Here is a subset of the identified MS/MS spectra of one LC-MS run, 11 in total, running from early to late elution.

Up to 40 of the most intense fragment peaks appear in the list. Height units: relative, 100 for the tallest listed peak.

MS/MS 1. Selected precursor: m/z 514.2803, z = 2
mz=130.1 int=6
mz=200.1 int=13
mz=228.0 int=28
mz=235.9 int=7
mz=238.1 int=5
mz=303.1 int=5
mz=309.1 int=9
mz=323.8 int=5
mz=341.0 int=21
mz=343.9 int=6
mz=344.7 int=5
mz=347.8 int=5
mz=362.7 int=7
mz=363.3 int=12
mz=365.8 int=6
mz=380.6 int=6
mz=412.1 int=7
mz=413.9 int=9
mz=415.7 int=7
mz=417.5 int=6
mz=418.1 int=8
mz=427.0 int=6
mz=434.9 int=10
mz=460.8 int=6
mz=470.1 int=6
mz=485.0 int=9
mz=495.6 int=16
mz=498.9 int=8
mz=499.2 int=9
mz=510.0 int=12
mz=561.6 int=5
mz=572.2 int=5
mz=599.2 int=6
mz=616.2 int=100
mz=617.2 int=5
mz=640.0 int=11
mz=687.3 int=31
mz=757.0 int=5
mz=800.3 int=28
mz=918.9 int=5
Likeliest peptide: LNIAPSEQR [95%]
Modified residues: none
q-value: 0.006
Residues the ladder does not order: L1-N2, P5-E7, Q8-R9
What each peak is:
y(5)	616.2
y(6)	687.3
b(2)	228.0
y(7)	800.3
b(3)	341.0
a(2)	200.1
y(5)++	309.1
b(4)	412.1
y(5)-NH3	599.2
y(5) M+1	617.2
y(2)	303.1

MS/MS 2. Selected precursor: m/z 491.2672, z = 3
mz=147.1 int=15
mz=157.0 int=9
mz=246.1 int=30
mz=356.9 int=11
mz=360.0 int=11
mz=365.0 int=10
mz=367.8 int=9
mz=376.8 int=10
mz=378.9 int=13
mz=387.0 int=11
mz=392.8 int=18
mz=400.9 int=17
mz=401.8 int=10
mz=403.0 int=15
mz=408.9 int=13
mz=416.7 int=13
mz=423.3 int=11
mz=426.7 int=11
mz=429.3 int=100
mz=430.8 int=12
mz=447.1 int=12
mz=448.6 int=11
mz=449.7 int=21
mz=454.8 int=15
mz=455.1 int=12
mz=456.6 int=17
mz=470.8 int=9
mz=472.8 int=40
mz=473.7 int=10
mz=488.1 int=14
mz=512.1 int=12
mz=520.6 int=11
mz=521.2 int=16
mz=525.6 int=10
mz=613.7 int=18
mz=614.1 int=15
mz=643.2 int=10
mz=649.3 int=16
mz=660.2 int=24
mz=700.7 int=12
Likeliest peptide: ADIRENLEREVK [99%]
Modified residues: none
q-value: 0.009
Residues the ladder does not order: A1-D2, I3-L7, E8-E10
What each peak is:
y(10)+++	429.3
y(2)	246.1
y(5)	660.2
y(1)	147.1
b(10)++	614.1
y(10)++ or y(5)-NH3	643.2

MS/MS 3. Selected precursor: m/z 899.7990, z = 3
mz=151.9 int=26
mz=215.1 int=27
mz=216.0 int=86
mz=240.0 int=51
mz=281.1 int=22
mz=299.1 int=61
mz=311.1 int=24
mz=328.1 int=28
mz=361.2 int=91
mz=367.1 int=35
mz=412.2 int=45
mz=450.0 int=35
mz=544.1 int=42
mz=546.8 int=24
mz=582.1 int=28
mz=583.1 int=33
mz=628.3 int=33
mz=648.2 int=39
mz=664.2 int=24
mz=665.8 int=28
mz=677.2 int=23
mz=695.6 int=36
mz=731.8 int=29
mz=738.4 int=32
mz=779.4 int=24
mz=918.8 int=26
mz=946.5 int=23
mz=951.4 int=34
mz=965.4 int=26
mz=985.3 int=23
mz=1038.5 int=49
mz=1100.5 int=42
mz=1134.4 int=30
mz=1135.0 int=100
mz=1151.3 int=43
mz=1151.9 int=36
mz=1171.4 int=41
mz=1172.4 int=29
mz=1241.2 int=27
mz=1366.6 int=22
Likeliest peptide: NTTIPTKHAQVFSTADDNQPAVTIK [90%]
Modified residues: none
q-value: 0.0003
Residues the ladder does not order: N1-T2, T3-I4, P5-Q10, V11-T14, D17-V22, T23-K25
What each peak is:
y(21)++	1135.0
y(3)	361.2
b(2)	216.0
b(3)-H2O	299.1
b(4)-H2O	412.2
y(10)	1100.5
y(11)	1171.4
y(18)+++ or b(18)+++	648.2
y(6) or b(6)	628.3
b(7)-H2O or y(7)-H2O	738.4
y(11) M+1	1172.4
b(10)++	546.8
b(9)-H2O	946.5
y(9)	985.3

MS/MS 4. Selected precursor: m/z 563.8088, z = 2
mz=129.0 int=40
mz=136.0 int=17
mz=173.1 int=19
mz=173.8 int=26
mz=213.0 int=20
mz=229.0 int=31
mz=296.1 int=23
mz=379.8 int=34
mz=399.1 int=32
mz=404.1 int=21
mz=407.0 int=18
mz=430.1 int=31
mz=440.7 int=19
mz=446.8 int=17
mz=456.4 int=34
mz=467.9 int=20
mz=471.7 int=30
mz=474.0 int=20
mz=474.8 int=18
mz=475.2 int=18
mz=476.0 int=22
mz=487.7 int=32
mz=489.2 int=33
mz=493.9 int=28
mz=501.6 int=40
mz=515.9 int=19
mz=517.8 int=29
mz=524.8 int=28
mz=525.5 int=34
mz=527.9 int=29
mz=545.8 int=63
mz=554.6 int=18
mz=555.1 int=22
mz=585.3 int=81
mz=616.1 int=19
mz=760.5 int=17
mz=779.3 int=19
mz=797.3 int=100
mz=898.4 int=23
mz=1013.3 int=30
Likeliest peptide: IDTPDPLTVR [90%]
Modified residues: none
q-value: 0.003
Residues the ladder does not order: I1-D2, P4-D5, P6-R10
What each peak is:
y(7)	797.3
y(5)	585.3
y(7)++ or a(4)	399.1
b(2)	229.0
y(8)	898.4
y(8)-H2O++	440.7
y(7)-H2O	779.3
p-H2O++	554.6

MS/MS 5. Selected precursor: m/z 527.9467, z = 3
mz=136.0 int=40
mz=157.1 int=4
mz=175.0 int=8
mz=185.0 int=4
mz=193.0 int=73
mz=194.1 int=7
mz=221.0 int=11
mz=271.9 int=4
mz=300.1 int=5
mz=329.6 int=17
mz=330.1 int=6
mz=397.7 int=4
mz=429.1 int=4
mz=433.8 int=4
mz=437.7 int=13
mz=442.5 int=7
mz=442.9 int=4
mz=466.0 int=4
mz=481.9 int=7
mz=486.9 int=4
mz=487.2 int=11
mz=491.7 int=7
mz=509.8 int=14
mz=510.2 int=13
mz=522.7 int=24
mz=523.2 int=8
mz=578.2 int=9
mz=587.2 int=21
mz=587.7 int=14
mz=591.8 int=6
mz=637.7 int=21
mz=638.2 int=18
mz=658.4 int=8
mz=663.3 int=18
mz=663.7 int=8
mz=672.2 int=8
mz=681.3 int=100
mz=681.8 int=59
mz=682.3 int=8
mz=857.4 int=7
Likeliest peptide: GYSTEAVTDTILRR [99%]
Modified residues: none
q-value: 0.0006
Residues the ladder does not order: G1-Y2, T8-D9, T10-R13
What each peak is:
y(12)++	681.3
a(2)	193.0
imm Y	136.0
y(9)++	522.7
y(10)++	587.2
y(11)++	637.7
y(5)++	329.6
a(5)	510.2
y(7)++	437.7
b(2)	221.0
y(8)++	487.2
y(10)-H2O++	578.2
y(1)	175.0
y(5)	658.4
y(1)-H2O	157.1

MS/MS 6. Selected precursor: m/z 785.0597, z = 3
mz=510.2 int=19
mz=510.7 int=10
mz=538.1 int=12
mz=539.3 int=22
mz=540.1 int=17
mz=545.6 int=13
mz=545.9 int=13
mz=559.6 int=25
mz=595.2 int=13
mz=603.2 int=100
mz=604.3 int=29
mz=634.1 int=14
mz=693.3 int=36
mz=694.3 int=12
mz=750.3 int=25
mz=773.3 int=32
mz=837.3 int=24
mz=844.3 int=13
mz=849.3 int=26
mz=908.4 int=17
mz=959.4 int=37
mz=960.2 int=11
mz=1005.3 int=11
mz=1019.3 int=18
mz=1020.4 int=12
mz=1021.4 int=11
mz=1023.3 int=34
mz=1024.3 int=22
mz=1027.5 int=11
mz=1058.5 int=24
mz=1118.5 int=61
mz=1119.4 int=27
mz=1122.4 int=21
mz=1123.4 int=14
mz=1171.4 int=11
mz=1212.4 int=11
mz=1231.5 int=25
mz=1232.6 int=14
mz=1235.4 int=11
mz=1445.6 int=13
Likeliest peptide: GISNLHAPNDVIVDASM[Oxidation]PAM[Oxidation]IR [90%]
Modified residues: oxidation on M17 and oxidation on M20
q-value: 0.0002
Residues the ladder does not order: G1-A7, P8-D10, P18-R22
What each peak is:
y(5)	603.2
b(11)	1118.5
b(7)	693.3
y(9)	1023.3
b(8)-NH3 or y(14)-H2O++	773.3
b(11) M+1	1119.4
b(11)++	559.6
b(12)	1231.5
y(6)	750.3
y(7)	837.3
y(9) M+1	1024.3
y(10)	1122.4
b(10)++	510.2
b(10)	1019.3
y(8)	908.4
b(12) M+1	1232.6
y(10) M+1	1123.4
b(14)	1445.6
b(7) M+1	694.3
b(10) M+1	1020.4
y(11)	1235.4
y(9)-H2O	1005.3

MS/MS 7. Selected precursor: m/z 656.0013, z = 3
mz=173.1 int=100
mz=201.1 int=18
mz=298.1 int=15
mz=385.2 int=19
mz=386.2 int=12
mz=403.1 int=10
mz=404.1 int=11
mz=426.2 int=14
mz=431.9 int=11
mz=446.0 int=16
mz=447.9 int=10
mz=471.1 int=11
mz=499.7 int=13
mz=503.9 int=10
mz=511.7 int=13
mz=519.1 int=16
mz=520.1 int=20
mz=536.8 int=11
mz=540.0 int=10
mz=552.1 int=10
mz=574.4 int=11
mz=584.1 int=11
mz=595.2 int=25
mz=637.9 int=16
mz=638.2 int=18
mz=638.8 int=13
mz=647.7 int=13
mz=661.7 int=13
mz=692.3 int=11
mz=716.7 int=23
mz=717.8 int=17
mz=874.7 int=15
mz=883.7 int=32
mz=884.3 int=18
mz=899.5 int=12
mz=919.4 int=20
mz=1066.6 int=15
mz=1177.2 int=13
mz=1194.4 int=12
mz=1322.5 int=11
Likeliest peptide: SIDSIQQQFLDSAETKR [90%]
Modified residues: none
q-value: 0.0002
Residues the ladder does not order: S1-I2, D3-S4, I5-Q6, L10-D11, S12-E14, T15-R17
What each peak is:
a(2)	173.1
y(15)++	883.7
y(8)	919.4
b(4)-H2O	385.2
b(2)	201.1
b(11)++	638.2
b(3)-H2O	298.1
y(9)	1066.6
y(11)++	661.7
y(10)	1194.4
y(11)	1322.5
y(3)	404.1
b(4)	403.1

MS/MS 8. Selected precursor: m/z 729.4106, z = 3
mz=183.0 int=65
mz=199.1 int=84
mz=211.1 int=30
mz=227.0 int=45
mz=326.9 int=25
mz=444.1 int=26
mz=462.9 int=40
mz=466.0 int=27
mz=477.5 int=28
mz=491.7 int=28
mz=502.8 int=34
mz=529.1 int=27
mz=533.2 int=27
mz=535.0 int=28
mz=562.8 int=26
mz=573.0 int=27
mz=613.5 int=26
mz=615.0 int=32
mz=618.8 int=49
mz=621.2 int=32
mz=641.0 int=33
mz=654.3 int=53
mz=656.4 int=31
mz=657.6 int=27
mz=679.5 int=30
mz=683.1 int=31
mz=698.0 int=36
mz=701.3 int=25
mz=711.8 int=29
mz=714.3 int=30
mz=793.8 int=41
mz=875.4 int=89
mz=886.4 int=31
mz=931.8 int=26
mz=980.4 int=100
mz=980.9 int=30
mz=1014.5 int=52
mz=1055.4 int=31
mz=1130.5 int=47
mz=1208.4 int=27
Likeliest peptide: ILPIYEGTTAIQANDLIGRK [90%]
Modified residues: none
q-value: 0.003
Residues the ladder does not order: E6-I11, A13-N14, D15-K20
What each peak is:
y(18)++	980.4
y(16)++	875.4
a(2)	199.1
y(18)+++	654.3
y(9)	1014.5
b(2)	227.0
y(15)++	793.8
y(8)	886.4
y(8)++ or b(8)++	444.1
y(17)++	931.8
y(6)	701.3

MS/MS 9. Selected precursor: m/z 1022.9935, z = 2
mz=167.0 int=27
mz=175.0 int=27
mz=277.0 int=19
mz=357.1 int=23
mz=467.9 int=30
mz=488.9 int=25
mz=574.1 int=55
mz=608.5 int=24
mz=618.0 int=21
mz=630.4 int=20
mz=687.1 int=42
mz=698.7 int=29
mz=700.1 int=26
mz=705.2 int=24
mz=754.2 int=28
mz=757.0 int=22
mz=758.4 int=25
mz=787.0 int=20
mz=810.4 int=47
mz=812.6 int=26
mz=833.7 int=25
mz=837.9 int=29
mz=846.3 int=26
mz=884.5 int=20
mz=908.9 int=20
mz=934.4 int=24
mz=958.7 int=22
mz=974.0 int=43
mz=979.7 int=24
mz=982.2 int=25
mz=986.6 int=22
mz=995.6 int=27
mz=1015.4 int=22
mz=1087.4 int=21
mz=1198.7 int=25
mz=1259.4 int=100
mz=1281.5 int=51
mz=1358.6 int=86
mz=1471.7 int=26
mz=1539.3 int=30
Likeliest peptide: [Gln->pyro-Glu]-QADFEIVDEAADGVEGIKR [90%]
Modified residues: cyclisation to pyroglutamate on the N-terminus
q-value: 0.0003
Residues the ladder does not order: Q1-E5, D8-E9, A10-D12, G13-K18
What each peak is:
y(12)	1259.4
y(13)	1358.6
b(5)	574.1
b(6)	687.1
y(1)	175.0
y(14)	1471.7
y(7)	758.4
y(10)	1015.4
y(12)++	630.4

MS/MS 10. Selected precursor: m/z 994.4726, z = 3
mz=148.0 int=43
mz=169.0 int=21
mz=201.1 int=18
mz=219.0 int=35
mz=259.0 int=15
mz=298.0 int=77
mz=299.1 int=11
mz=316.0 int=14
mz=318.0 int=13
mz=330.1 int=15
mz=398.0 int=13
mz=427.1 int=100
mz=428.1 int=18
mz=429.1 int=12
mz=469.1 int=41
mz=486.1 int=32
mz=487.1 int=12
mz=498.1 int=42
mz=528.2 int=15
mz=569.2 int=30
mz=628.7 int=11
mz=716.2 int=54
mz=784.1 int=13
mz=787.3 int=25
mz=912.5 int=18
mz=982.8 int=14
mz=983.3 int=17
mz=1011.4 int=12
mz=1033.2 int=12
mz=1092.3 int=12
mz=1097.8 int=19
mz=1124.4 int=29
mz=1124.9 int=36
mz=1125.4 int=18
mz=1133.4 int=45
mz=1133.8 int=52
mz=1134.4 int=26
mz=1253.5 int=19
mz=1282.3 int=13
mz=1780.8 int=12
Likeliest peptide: QGDNAPM[Oxidation]ALVELVDRPEITEAPAEEAAE [90%]
Modified residues: oxidation on M7
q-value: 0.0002
Residues the ladder does not order: Q1-A5, P6-I18, P22-E24, E25-A26
What each peak is:
y(7)	716.2
b(21)++	1133.8
y(1)	148.0
b(5)-NH3	469.1
y(2)	219.0
b(5)	486.1
b(11)-H2O	1124.4
y(8)	787.3
b(2)-NH3	169.0
b(20)++	1097.8
y(2)-H2O	201.1
b(18)++	983.3
b(4)-NH3	398.0
b(24)++	1282.3
b(19)++	1033.2
b(5) M+1	487.1

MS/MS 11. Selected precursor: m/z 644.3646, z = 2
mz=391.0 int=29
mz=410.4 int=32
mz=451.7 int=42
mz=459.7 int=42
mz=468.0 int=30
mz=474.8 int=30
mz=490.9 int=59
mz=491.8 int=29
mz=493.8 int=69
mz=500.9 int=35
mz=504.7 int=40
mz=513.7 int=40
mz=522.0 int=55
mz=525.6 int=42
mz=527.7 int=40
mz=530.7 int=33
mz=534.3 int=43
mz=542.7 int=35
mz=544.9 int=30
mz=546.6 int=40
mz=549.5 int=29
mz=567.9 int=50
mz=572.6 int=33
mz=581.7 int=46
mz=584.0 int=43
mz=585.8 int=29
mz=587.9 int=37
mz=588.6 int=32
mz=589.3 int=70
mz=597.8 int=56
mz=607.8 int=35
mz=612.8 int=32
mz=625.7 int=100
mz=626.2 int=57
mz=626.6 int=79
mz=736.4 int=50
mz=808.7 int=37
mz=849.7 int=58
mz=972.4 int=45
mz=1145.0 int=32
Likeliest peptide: GGNPLLFPFIGR [90%]
Modified residues: none
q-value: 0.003
Residues the ladder does not order: G1-L6, P8-R12
What each peak is:
y(5)	589.3
y(6)	736.4

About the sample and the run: Sample origin: Cupriavidus necator H16. Cupriavidus necator was grown in bioreactors on different H2:CO2 gas ratios (1:1, 3:1, 8:1) to study single cell protein and PHB production. Cell pellets were sampled on days 0, 1 and 7 for label-free proteomics to compare protein expression across gas ratios and time. Sample details: strain: H16 (ATCC 17699); material: cell pellet; medium: defined minimal medium DSM 55 modified. The protease used was trypsin. The measurements were made on Orbitrap Fusion Lumos. Fragment masses are of low resolution, good to about 0.5 m/z.